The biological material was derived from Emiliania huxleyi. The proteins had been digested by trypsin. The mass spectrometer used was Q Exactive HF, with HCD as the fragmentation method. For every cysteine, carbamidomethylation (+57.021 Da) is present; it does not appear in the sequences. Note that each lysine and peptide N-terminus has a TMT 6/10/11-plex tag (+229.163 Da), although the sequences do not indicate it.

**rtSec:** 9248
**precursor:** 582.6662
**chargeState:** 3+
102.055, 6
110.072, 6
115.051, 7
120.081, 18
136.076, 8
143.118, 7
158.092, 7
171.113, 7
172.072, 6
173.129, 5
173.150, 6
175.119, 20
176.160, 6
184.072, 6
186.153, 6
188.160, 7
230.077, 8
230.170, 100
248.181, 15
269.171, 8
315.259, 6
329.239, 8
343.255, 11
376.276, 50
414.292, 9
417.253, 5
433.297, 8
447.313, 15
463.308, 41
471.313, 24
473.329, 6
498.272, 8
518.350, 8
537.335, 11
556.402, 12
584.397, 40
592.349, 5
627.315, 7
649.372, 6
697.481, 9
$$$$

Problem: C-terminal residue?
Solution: Lysine, symbol K.

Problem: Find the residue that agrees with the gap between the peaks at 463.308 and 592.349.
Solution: The peaks are 129.041 apart, matching glutamate (E) with residue mass 129.043.

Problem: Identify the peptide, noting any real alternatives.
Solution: LAGLLGGGGDGGESK
Reliability: almost certain

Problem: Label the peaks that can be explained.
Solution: 102.055 imm E | 172.072 internal-GGG | 230.077 internal-GGD | 230.170 tag ion | 315.259 a1 | 343.255 b1 | 376.276 y1 | 414.292 b2 | 463.308 y2 | 471.313 b3 | 556.402 a4 | 584.397 b4 | 592.349 y3 | 649.372 y4 | 697.481 b5

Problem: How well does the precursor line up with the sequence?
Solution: Theory gives m/z 582.6648; the error is then +2.4 ppm.

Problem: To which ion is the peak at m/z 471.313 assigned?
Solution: m/z 471.313 is b3: the first 3 residues (LAG), charge 1+.